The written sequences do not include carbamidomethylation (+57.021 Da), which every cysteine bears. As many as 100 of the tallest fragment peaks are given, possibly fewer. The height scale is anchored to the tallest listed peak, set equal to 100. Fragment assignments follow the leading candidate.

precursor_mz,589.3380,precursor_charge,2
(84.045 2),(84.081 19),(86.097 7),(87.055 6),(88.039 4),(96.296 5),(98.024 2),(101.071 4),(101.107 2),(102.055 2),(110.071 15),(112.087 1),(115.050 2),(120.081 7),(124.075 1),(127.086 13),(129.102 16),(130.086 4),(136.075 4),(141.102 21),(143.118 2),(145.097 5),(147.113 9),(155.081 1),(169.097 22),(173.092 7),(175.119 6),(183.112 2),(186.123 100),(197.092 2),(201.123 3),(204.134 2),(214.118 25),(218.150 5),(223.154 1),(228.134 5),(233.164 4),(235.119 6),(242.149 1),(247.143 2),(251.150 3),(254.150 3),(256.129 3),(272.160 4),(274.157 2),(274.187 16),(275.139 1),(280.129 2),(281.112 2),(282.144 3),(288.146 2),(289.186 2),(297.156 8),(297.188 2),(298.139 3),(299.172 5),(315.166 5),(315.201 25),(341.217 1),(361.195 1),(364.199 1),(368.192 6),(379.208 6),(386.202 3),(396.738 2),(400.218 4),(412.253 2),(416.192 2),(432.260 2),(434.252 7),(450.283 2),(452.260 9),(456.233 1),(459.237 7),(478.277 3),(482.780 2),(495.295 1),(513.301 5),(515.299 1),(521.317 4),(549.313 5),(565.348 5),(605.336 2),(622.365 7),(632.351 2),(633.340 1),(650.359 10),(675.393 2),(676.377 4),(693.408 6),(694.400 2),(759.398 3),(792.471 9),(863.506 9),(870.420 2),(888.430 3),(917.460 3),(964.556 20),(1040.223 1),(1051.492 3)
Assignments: y(1) 147.113, y(2) 218.150, y(3) 315.201, y(4) 452.260, y(5) 565.348, y(6) 693.408, y(7) 792.471, y(7)^2 396.738, y(8) 863.506, y(8)^2 432.260, y(9) 964.556, y(9)^2 482.780, b(2) 214.118, b(3) 315.166, b(4) 386.202, y(1)-H2O 129.102, y(1)-NH3 130.086, y(2)-NH3 201.123, y(4)-H2O 434.252, y(6)-NH3 676.377, b(2)-NH3 197.092, b(3)-H2O 297.156, b(3)-NH3 298.139, b(4)-H2O 368.192, a(1) 87.055, a(2) 186.123, int(PA-CO) 141.102, int(TA-CO) 145.097, int(TA-H2O) 155.081, int(PA) 169.097, int(TA) 173.092, int(LH-CO) 223.154, int(VQ) 228.134, int(HP) 235.119, int(QL) 242.149, int(LH) 251.150, int(VTA-H2O) 254.150, int(VTA) 272.160, int(AVQ) 299.172, int(VQL) 341.217, int(QLH) 379.208, int(TAVQ) 400.218, int(AVQL) 412.253, int(VQLH) 478.277, imm. Q-NH3 84.045, imm. K-NH3 84.081, imm. L/I 86.097, imm. Q 101.071, imm. K 101.107, imm. H 110.071
Top hit: NVTAVQLHPAK 99%
Chemical formula: C52H88N16O15; Precursor error: -0.1 ppm; Explained intensity: 73%; Backbone bonds with an ion: 9 of 10; From protein: Putative aminohydrolase SsnA (ssnA, Q46812); Location: 6-16; Stretches of unproven order: N1-V2

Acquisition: The sample derives from Escherichia coli. Protein digestion was performed with trypsin. Peptides were fragmented with HCD and the spectra were recorded on Q Exactive.